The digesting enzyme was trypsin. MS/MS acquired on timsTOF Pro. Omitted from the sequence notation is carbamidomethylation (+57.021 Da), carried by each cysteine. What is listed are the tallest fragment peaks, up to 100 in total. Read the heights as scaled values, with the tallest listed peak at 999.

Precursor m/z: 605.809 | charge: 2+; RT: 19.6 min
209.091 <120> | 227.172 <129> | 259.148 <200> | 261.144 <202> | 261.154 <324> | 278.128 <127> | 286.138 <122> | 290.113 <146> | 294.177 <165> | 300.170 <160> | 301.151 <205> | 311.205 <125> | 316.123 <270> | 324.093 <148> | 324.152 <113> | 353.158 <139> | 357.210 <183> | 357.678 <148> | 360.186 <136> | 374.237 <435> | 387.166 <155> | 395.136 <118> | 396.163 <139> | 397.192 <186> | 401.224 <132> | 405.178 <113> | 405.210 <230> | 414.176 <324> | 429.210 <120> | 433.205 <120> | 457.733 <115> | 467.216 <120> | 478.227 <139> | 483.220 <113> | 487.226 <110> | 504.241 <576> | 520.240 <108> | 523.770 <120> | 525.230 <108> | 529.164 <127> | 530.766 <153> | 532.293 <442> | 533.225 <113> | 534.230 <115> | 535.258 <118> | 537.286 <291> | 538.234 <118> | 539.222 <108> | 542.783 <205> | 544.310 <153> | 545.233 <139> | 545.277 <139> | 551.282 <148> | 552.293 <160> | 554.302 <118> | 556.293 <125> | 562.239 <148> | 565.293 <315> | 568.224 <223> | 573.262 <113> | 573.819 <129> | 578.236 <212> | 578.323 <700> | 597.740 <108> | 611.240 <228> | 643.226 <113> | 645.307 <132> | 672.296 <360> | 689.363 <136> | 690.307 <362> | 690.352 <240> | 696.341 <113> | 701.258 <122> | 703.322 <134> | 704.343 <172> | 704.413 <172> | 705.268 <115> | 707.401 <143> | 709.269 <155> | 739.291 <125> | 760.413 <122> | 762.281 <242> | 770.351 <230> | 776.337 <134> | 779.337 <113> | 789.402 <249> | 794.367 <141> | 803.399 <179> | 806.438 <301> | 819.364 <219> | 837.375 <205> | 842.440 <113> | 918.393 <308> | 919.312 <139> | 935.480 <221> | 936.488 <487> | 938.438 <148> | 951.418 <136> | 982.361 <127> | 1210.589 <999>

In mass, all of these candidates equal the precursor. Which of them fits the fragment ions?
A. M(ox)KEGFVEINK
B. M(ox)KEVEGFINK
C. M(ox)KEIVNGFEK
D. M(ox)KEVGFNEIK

Answer: B
The matched b and y ions number 7 for A, 10 for B, 4 for C and 6 for D.

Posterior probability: 99%
What each peak is: 261.154 = y2 | 286.138 = int. VEG | 357.210 = y3-NH3 | 374.237 = y3 | 387.166 = b3-H2O | 405.178 = b3 | 433.205 = int. VEGF | 467.216 = b8-NH3++ | 487.226 = b4-NH3 | 504.241 = b4 | 523.770 = y9-NH3++ | 532.293 = y9++ | 578.323 = y5 | 672.296 = b6-H2O | 689.363 = y6-H2O | 690.307 = b6 | 690.352 = y6-NH3 | 789.402 = y7-NH3 | 806.438 = y7 | 819.364 = b7-H2O | 837.375 = b7 | 935.480 = y8